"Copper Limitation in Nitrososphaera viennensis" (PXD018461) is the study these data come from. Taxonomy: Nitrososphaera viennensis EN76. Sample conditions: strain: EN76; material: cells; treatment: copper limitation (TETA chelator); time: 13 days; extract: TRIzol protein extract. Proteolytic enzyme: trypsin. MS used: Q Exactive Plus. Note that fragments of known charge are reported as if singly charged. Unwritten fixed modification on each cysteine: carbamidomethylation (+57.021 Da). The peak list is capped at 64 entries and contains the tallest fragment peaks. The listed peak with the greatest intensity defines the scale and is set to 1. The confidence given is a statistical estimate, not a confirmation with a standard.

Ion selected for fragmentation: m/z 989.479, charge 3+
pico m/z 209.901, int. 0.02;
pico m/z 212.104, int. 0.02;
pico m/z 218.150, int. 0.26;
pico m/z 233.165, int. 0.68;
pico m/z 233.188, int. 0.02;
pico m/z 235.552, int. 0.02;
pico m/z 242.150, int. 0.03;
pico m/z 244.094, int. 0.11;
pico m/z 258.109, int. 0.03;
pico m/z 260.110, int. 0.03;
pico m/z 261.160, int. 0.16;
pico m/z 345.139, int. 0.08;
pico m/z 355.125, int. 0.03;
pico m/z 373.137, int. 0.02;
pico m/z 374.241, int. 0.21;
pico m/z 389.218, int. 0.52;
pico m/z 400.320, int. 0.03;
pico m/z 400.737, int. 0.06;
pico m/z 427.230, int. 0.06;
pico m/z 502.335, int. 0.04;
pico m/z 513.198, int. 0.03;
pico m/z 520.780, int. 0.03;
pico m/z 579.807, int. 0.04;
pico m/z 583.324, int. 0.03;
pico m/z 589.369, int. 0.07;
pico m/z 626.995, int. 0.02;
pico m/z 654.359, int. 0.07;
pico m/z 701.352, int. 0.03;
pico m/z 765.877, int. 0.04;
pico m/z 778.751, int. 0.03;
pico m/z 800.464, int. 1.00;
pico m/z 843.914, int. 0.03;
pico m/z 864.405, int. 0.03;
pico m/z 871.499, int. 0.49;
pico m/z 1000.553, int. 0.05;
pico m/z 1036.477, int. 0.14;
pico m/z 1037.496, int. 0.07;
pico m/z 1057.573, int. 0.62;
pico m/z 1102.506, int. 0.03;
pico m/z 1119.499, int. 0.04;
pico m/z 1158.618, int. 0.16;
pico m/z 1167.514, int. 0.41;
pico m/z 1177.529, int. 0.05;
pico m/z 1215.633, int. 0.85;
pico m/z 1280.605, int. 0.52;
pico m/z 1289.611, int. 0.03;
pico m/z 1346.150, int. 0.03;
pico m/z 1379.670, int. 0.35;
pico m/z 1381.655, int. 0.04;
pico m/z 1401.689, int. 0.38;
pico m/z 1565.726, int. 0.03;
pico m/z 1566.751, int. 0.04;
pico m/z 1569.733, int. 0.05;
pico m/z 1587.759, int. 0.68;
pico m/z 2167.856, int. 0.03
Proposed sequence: FIQMTDKGDMLVGEGEGTGEAPNSKGVAK
Certainty: 0.99
Mods: none
Theoretical neutral mass: 2965.4161 Da
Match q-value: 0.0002
Taxon: Nitrososphaera viennensis
Ion assignments:
212.10	PN internal
218.15	y2
233.17	a2
242.15	IQ internal
244.09	GEG internal
258.11	GEA internal
261.16	b2
345.14	GEGT internal
373.14	GEGE internal
374.24	y4
389.22	b3
400.74	y8^2+
427.23	PNSK internal
502.34	y5
579.81	y12^2+
583.32	PNSKGV internal
589.37	y6
701.35	y15^2+
765.88	y16^2+
800.46	y8
843.91	y18^2+
871.50	y9
1000.55	y10
1036.48	b9
1057.57	y11
1158.62	y12
1167.51	b10
1215.63	y13
1280.61	b11
1289.61	y26^2+
1379.67	b12
1401.69	y15
1565.73	b14
1569.73	y17-H2O
1587.76	y17